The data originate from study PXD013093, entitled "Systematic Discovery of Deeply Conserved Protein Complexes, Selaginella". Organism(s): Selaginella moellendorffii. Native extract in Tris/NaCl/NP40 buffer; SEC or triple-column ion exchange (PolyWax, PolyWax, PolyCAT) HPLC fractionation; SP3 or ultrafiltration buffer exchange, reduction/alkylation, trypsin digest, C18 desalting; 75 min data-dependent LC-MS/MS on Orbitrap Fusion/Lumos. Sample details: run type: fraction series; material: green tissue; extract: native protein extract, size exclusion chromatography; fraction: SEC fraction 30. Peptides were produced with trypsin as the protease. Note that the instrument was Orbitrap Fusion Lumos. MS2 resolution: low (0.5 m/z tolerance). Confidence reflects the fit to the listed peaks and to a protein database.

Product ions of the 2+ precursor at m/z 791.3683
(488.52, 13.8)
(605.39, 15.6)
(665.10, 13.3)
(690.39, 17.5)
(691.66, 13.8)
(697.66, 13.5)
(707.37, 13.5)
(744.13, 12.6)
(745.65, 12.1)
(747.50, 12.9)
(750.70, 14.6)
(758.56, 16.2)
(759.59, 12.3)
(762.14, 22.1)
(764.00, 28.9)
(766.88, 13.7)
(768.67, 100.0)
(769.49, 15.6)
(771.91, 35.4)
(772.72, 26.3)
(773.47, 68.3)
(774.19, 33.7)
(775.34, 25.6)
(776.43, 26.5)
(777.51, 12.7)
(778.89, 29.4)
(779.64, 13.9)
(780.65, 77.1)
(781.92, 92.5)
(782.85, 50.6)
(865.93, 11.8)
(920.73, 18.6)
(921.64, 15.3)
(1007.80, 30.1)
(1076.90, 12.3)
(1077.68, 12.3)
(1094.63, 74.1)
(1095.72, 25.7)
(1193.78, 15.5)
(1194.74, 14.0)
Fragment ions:
b5 488.52
y5 605.39
y12²⁺ 697.66
precursor-H2O²⁺ 781.92
y7 920.73
y8 1007.80
y9-NH3 1077.68
y9 1094.63
y9 13C 1095.72
y10 1193.78
y10 13C 1194.74
Proposed sequence: STAEVSSWEELSEK (prob. 0.99)
Chemical formula: C67H104N16O28 | Theoretical neutral mass: 1580.7206 Da | Cleavages seen: 6 of 13 | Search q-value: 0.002 | Precursor neutral mass: 1580.722 Da | Peptide ends: one end was not made by the enzyme | Order not shown by the fragments: S1-T2, A3-E4, W8-E9, E10-K14